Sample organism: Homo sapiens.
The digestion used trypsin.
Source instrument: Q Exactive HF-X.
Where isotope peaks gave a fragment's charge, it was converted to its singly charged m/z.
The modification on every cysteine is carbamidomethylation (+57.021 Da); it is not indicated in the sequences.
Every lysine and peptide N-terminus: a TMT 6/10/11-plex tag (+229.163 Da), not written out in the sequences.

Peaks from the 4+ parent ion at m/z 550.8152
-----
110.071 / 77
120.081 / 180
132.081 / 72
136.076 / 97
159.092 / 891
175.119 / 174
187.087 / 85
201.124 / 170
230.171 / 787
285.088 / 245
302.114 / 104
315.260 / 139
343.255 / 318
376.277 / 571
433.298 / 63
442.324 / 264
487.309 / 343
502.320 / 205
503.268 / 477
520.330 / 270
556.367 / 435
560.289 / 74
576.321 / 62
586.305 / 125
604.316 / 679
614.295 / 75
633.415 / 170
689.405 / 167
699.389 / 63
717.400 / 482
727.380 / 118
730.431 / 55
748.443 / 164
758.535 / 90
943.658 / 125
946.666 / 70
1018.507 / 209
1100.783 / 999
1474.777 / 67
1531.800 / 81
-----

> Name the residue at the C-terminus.
Arginine [R].

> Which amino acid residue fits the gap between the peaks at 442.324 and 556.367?
With a residue mass of 114.043, asparagine (N) matches the gap of 114.043.

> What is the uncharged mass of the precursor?
(m/z − 1.00728) × 4 = 2199.232 Da.

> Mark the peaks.
175.12 (y1), 614.30 (y4), 727.38 (y5), 1474.78 (y10), 1531.80 (y11), 343.26 (b1), 442.32 (b2), 556.37 (b3), 315.26 (a1), 120.08 (immonium F), 136.08 (immonium Y), 230.17 (cleaved tag)

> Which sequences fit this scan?
IVNLGSSKTDLFYER, probability 99%